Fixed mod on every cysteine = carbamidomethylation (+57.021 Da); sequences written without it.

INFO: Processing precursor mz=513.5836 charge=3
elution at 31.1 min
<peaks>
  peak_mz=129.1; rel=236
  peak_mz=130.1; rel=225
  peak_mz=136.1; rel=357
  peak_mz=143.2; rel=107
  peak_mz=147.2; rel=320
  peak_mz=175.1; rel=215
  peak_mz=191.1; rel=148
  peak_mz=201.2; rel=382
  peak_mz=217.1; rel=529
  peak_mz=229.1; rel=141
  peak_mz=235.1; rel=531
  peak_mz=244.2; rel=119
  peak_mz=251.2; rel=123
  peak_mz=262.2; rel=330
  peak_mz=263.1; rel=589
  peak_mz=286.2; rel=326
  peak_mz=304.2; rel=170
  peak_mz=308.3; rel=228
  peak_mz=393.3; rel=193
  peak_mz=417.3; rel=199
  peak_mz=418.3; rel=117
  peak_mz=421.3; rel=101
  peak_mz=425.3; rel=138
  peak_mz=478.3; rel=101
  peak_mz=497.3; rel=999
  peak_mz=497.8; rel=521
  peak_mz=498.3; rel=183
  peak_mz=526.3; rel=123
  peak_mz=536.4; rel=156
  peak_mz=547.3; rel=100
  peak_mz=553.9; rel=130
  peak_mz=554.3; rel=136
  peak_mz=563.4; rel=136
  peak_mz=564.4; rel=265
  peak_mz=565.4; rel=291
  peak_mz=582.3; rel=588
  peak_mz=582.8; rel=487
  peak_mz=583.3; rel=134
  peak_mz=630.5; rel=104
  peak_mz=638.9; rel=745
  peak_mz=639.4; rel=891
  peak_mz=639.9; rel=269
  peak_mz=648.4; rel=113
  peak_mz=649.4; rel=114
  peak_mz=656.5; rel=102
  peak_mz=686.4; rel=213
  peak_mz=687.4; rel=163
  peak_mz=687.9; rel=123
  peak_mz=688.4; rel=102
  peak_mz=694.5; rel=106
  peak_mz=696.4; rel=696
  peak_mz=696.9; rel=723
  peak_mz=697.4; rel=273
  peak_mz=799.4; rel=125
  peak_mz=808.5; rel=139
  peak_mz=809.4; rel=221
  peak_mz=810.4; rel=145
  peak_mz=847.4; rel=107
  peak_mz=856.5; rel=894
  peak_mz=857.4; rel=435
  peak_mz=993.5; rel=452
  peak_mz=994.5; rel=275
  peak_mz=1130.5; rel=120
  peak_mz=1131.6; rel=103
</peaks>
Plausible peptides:
#1 FDIGLHGLCTYDK - very strong, 99%
PTMs: only the fixed ones; Elemental formula: C69H103N17O21S; Monoisotopic mass: 1537.7235 Da; Bond coverage: 12 of 12; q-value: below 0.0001; From protein: Dehydrogenase (Flavoprotein)-like protein (Nmar_0359, A9A471); Protein positions: 77-89; Neutral mass: 1537.729 Da; Order taken from the database: none
Ions assigned: 147.2: y1+, 262.2: y2+, 425.3: y3+, 526.3: y4+, 686.4: y5+, 799.4: y6+, 856.5: y7+, 993.5: y8+, 497.3: y8++, 553.9: y9++, 582.3: y10++, 638.9: y11++, 696.4: y12++, 263.1: b2+, 129.1: y1-H2O+, 244.2: y2-H2O+, 235.1: a2+, 136.1: imm(Y), 857.4: y7+ iso1, 994.5: y8+ iso1

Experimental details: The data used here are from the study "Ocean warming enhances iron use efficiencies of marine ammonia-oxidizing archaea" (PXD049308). The sample material stems from Nitrosopumilus maritimus SCM1. The sample: strain: SCM1; material: whole cells; medium: trace metal clean medium with 1 mM ammonia. The proteins had been digested by trypsin. Source instrument: Orbitrap Fusion. Fragment tolerance: 0.5 m/z.